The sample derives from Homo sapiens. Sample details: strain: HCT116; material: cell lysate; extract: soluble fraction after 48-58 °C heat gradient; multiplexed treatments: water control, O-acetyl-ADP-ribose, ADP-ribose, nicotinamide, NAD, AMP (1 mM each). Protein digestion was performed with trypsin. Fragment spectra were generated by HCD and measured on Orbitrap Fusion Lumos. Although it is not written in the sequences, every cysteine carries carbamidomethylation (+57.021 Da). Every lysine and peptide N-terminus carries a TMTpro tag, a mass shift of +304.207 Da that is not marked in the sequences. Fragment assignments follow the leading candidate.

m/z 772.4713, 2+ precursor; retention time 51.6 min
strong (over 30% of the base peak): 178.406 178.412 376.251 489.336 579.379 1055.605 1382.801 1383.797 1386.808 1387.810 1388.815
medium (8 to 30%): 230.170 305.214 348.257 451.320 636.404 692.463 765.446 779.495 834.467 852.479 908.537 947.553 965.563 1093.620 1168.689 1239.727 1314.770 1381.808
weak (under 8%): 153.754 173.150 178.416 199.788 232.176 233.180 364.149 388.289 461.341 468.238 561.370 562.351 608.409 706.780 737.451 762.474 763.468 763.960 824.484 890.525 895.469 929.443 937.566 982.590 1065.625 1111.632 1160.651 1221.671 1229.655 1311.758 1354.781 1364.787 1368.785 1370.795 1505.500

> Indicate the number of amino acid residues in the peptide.
The peptide has 8 residues.

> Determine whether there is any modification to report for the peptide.
Modifications to report: none.

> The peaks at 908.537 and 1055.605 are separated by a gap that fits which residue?
Subtraction gives 147.068, which matches the residue mass of phenylalanine (F) (147.068).

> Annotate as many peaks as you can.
[(376.251, "b1"), (489.336, "b2"), (579.379, "y2"), (1055.605, "y6"), (451.320, "y1"), (852.479, "b5"), (765.446, "b4"), (779.495, "y4"), (636.404, "b3"), (1093.620, "b7"), (965.563, "b6"), (1168.689, "y7"), (908.537, "y5"), (947.553, "b6-H2O"), (305.214, "tag ion"), (692.463, "y3"), (834.467, "b5-H2O"), (348.257, "a1"), (461.341, "a2"), (562.351, "y2-NH3"), (937.566, "a6"), (763.468, "p-H2O²⁺"), (608.409, "a3"), (890.525, "y5-H2O"), (737.451, "a4"), (561.370, "y2-H2O"), (1065.625, "a7"), (763.960, "p-NH3²⁺"), (824.484, "a5"), (364.149, "FES internal"), (762.474, "y4-NH3")]

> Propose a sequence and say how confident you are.
AIFESIQK
How sure: 90%
Competing matches: ALFESIQK - 10%

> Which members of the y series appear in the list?
y1, y2, y3, y4, y5, y6 and y7.

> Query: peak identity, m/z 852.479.
The peak at m/z 852.479 belongs to b5, i.e. the first 5 residues (AIFES), charge 1+.